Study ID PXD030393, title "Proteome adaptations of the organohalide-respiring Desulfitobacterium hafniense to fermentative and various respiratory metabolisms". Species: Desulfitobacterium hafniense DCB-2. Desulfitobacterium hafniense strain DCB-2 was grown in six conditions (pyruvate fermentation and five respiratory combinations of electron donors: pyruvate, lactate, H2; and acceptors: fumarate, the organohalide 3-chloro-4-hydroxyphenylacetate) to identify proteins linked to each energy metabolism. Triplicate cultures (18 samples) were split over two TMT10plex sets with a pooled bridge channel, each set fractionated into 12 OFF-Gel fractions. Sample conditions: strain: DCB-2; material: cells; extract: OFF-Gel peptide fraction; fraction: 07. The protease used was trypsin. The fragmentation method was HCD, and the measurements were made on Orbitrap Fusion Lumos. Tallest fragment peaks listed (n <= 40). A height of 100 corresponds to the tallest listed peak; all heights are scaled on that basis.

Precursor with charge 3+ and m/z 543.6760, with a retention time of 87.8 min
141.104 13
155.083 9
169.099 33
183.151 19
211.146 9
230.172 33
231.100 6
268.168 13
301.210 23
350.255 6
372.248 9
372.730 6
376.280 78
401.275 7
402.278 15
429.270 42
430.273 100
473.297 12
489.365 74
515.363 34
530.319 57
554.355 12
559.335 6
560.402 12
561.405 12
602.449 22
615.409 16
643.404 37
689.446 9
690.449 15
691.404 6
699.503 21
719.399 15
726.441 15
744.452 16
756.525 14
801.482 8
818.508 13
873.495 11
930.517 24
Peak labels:
155.08  int. GP
183.15  int. PL-CO
211.15  int. PL
230.17  tag ion
231.10  int. TE
268.17  int. GPL
301.21  b(1)
350.26  y(4)²⁺
372.25  b(2)
376.28  y(1)
473.30  b(3)
489.37  y(2)
530.32  b(4)
602.45  y(3)
615.41  a(5)
643.40  b(5)
699.50  y(4)
726.44  b(6)-H2O
744.45  b(6)
756.53  y(5)
873.50  b(7)
930.52  b(8)
Shortlist:
#1 [TMT6plex]-AATGITEGPLLK[TMT6plex] - high
Mods: a TMT 6/10/11-plex tag on the N-terminus and a TMT 6/10/11-plex tag on K12; Calculated monoisotopic mass: 1627.9915 Da; Mass error: +9.0 ppm; Intensity explained: 59%; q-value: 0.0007; From protein: Fructose-1,6-bisphosphatase (Dhaf_4837, B8FZ80); Protein's organism: Desulfitobacterium hafniense; Measured neutral mass: 1628.006 Da; Residues the ladder does not order: none